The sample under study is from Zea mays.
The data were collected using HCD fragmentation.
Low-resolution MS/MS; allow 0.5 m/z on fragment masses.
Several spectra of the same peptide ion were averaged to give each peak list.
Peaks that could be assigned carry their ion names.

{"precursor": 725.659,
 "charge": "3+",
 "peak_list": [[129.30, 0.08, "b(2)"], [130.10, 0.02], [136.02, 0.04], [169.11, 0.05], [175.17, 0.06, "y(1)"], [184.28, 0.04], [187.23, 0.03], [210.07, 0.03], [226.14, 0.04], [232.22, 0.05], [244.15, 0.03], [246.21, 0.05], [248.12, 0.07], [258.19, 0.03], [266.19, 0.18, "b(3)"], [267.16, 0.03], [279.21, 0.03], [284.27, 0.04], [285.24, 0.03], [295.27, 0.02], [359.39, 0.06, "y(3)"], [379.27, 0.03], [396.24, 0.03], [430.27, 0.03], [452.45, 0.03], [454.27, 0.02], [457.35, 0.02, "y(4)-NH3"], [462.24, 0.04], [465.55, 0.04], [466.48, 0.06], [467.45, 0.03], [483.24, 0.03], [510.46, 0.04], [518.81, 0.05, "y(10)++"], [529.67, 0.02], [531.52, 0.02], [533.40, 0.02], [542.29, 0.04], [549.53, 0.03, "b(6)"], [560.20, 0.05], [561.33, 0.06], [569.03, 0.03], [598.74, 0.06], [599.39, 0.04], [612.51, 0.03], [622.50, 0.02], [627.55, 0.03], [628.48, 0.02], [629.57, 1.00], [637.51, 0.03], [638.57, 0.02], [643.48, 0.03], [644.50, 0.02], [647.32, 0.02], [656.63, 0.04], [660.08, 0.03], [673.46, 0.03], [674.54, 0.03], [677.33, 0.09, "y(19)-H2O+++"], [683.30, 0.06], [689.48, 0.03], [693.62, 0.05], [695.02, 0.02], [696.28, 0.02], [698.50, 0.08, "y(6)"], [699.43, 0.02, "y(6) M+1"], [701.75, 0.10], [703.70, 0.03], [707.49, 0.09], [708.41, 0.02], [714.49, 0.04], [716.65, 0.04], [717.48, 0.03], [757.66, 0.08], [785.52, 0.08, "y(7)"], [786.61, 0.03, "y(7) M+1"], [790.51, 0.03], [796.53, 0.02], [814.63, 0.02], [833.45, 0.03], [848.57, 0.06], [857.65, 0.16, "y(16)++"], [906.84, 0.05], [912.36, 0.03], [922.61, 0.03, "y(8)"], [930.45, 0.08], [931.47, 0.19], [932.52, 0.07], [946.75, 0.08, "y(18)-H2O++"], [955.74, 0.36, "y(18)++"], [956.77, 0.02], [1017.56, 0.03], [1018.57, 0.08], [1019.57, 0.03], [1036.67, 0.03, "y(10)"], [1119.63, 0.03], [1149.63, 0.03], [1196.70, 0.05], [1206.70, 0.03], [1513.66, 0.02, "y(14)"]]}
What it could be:
  AGHPVSLSDDC[+57.0215]GGHSHSDAIR, probability 99%
Molecular formula: C87H135N31O33S; Monoisotopic mass: 2173.9559 Da; Stretches of unproven order: A1-G2, P4-V5, S8-C11, H16-D18, A19-I20